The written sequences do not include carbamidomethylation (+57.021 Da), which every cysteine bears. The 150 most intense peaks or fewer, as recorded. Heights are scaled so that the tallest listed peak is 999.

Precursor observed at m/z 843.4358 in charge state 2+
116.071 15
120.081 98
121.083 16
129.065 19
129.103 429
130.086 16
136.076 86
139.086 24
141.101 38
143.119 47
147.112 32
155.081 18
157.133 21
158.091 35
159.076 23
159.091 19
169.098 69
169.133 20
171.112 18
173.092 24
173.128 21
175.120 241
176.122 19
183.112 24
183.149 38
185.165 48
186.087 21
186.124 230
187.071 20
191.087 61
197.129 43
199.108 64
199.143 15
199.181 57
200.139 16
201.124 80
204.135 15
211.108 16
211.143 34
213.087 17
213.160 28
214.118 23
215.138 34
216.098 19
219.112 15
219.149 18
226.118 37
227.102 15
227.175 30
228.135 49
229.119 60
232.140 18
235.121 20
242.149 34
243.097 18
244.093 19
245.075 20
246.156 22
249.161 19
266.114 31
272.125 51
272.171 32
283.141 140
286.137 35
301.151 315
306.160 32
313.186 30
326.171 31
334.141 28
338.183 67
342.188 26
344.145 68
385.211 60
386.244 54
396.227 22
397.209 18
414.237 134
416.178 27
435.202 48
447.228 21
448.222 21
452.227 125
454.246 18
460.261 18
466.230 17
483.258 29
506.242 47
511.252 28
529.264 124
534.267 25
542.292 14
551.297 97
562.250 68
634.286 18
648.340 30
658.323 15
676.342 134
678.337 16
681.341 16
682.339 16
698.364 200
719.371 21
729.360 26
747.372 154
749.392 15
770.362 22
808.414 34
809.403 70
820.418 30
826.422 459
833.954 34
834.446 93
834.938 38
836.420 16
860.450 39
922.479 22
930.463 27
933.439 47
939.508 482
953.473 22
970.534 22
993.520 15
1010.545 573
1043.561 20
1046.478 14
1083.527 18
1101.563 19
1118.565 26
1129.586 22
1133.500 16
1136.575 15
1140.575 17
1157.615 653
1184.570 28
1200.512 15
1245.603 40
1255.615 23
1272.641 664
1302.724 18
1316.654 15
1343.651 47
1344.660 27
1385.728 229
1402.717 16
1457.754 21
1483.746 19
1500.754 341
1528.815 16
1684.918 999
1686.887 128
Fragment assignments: 1272.641 is y10, 1157.615 is y9, 1010.545 is y8, 939.508 is y7, 826.422 is y6, 1500.754 is y12, 301.151 is b3, 175.120 is y1, 186.124 is b2, 1385.728 is y11, 698.364 is y5, 747.372 is b7, 283.141 is b3-18, 414.237 is b4, 452.227 is y3, 529.264 is b5, 120.081 is imm. F, 551.297 is y4, 136.076 is imm. Y, 201.124 is int DL-28, 809.403 is y6-17, 169.098 is b2-17, 344.145 is int DLD, 338.183 is y2, 229.119 is int DL, 386.244 is a4, 435.202 is y3-17, 860.450 is b8, 158.091 is y1-17, 242.149 is int IQ, 313.186 is int AIQ, 511.252 is b5-18, 334.141 is int DFA, 1118.565 is b10-17, 729.360 is b7-18, 534.267 is y4-17, 214.118 is int VN, 1255.615 is y10-17, 396.227 is b4-18, 922.479 is y7-17, 719.371 is a7, 447.228 is int LDFA, 176.122 is y1 isotope, 397.209 is b4-17, 460.261 is int FAIQ, 121.083 is imm. F isotope, 681.341 is y5-17, 658.323 is b6-18, 219.112 is int FA, 993.520 is y8-17
Suggested sequence: GKDLDFAIQFVNYR (0.99)
Modified residues: none | Chemical formula: C78H116N20O22 | Calculated monoisotopic mass: 1684.8573 Da | Precursor mass error: -0.2 ppm | Bond coverage: 12 of 13 | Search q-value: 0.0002 | Protein: Nucleotide-binding protein SRIMR7_22155 (SRIMR7_22155, A0ABY3Z4V3) | Position in protein: 149-162 | Species: Streptomyces rimosus | Precursor neutral mass: 1684.857 Da | Stretches of unproven order: G1-K2

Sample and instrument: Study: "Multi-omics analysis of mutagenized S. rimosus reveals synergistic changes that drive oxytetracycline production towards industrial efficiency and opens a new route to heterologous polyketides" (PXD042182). The material is from Streptomyces rimosus subsp. rimosus. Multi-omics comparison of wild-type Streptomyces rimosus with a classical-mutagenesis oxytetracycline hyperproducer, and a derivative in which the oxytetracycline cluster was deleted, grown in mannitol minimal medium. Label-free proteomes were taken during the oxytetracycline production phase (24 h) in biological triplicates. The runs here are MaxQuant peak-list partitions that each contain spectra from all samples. Glass-bead lysis in ammonium bicarbonate, trifluoroethanol, DTT/iodoacetamide, trypsin digestion, SepPak cleanup; nanoLC C18 67 min gradient on Q Exactive Plus, data-dependent top 10 HCD; MaxQuant label-free quantification. Experimental condition: material: cells. The protease used was trypsin. Processing: isotope clusters collapsed and converted to charge 1; other peaks left as measured.